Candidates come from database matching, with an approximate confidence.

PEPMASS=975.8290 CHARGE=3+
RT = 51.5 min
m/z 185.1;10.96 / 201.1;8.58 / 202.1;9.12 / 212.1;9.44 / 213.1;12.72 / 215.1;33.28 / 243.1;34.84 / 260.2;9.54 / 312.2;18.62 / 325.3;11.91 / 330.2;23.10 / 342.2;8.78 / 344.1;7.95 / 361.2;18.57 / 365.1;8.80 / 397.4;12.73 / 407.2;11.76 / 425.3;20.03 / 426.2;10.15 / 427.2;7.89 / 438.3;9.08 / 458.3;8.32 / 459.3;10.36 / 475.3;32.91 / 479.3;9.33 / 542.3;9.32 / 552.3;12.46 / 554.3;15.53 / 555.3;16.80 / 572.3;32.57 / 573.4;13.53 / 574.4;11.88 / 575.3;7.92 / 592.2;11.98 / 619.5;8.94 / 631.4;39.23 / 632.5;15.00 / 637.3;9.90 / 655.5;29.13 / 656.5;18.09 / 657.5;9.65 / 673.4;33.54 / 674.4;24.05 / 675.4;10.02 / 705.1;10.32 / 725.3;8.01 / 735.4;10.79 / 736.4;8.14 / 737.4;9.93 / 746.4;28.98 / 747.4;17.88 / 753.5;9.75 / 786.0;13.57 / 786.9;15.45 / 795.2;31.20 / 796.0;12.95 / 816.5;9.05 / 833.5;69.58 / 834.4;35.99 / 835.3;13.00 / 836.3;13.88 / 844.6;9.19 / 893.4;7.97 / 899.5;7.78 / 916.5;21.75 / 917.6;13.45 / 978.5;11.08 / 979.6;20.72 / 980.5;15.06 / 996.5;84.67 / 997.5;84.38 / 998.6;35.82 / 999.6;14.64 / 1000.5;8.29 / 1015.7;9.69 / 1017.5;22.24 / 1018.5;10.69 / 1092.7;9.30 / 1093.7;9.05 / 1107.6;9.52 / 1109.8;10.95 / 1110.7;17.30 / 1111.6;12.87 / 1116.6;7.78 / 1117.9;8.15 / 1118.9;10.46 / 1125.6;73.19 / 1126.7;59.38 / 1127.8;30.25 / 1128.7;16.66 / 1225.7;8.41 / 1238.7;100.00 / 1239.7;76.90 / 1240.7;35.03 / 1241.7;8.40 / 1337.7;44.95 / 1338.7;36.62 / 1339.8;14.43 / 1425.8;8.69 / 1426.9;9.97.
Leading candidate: ELSLETPNILNSNYVLEYSDGVNTIK, very high
PTMs: none | Chemical formula: C129H205N31O46 | Precursor mass error: -0.1 ppm | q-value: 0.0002 | Protein: S-layer domain protein (Ccel_3397, B8I1Q0) | Order not fixed by the main ion series: E1-L2, L4-E5, P7-L10, N11-N13, G21-V22, I25-K26
Fragment matches: 215.1 a2, 243.1 b2, 260.2 y2, 330.2 b3, 344.1 y3-NH3, 361.2 y3, 425.3 b4-H2O, 475.3 y4, 554.3 b5-H2O, 572.3 b5, 573.4 b5 13C, 631.4 y6, 632.5 y6 13C, 673.4 b6, 746.4 y7, 747.4 y7 13C, 786.0 b14-H2O^2, 795.2 b14^2, 833.5 y8, 834.4 y8 13C, 844.6 b15^2, 899.5 y16-H2O^2, 978.5 y9-H2O, 979.6 b9-H2O or y9-NH3, 996.5 y9, 1107.6 y10-H2O, 1110.7 b10, 1111.6 b10 13C, 1125.6 y10, 1126.7 y10 13C, 1238.7 y11, 1239.7 y11 13C, 1337.7 y12, 1338.7 y12 13C, 1425.8 b13

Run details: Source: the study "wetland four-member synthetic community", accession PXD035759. Sample conditions: organism: Ruminiclostridium cellulolyticum + Desulfovibrio vulgaris + Methanospirillum hungatei + Methanosaeta concilii; strain: H10 + Hildenborough + JF-1 + GP6; material: cells (quad-culture cell pellet); medium: modified VM medium with 10 g/L cellulose. Digested with trypsin. Instrument used: LTQ Orbitrap Elite. Fragmentation used: HCD. The fragment scans are low resolution (about ±0.5 m/z).